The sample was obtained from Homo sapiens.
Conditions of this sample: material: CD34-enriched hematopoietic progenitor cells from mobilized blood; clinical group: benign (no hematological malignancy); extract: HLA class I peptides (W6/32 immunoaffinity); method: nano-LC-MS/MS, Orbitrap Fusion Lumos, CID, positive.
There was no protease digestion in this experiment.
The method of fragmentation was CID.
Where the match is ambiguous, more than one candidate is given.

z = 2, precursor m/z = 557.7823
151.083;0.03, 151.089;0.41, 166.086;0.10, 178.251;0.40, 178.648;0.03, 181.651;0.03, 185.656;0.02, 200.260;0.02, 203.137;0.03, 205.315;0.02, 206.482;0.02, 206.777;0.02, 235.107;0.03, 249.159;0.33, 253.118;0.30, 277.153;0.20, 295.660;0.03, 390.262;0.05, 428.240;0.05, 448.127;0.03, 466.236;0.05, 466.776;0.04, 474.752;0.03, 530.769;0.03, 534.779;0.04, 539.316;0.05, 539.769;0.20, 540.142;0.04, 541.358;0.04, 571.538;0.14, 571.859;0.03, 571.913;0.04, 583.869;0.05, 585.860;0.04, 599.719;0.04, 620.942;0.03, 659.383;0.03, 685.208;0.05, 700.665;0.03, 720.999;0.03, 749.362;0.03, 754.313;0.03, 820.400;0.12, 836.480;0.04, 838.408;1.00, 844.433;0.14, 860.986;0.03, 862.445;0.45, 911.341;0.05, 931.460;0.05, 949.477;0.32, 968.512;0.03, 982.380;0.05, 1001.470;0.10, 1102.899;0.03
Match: IYSFHTLSF (almost certain, 99%)
Chemical formula: C55H75N11O14
Calculated monoisotopic mass: 1113.5495 Da
Mass error: +0.5 ppm
Explained intensity: 57%
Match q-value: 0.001
From protein: Telomere-associated protein RIF1 (RIF1, Q5UIP0)
Protein positions: 811-819
Observed mass: 1113.550 Da
Order taken from the database: S3-T6
Peak assignments:
- 166.086: y1
- 235.107: y2-H2O
- 249.159: a2
- 253.118: y2
- 277.153: b2
- 466.236: b8-H2O++
- 749.362: b6
- 820.400: y7-H2O
- 838.408: y7
- 844.433: b7-H2O
- 862.445: b7
- 931.460: b8-H2O
- 949.477: b8
- 1001.470: y8